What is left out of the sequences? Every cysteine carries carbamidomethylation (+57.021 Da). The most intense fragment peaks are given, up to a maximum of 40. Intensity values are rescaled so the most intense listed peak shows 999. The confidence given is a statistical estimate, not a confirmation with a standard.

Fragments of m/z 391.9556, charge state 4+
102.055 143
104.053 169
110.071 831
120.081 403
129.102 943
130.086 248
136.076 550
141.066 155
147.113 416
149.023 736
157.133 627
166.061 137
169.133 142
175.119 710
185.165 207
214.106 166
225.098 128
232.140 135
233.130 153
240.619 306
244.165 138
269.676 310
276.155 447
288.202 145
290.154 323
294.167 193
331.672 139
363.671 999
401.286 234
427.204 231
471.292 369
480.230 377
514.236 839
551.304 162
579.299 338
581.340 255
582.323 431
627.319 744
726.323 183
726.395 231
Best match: RHEGVM[Oxidation]IVISHDR
Estimated confidence: 99%
PTMs: oxidation on M6
Formula: C65H109N23O20S
Calculated mass: 1563.7940 Da
Precursor error: -0.4 ppm
Matched intensity: 51%
Bond coverage: 9 of 12
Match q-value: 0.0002
What each peak is:
175.119,y1
427.204,y3
214.106,y3 2+
514.236,y4
627.319,y5
726.395,y6
294.167,b2
480.230,b4
240.619,b4 2+
579.299,b5
290.154,b5 2+
363.671,b6 2+
276.155,b2-H2O
551.304,a5
225.098,int SH
102.055,imm. E
104.053,imm. M
110.071,imm. H

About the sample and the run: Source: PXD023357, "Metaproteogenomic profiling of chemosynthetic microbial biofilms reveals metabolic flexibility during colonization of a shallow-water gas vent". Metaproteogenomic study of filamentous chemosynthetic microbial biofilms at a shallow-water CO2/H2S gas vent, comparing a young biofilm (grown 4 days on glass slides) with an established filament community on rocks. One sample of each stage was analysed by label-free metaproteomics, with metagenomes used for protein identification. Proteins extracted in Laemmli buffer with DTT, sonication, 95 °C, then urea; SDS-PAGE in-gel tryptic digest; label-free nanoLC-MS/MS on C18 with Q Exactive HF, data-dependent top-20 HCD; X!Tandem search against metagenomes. Recorded for this sample: organism: microbial mat metagenome (Epsilon- and Gammaproteobacteria); material: filamentous microbial biofilm; setting: shallow-water marine gas vent, about 3 m depth; extract: total protein, Laemmli buffer and urea, in-gel trypsin digest; method: label-free nanoLC-MS/MS, C18, Q Exactive HF, data-dependent acquisition. Protease for the digest: trypsin.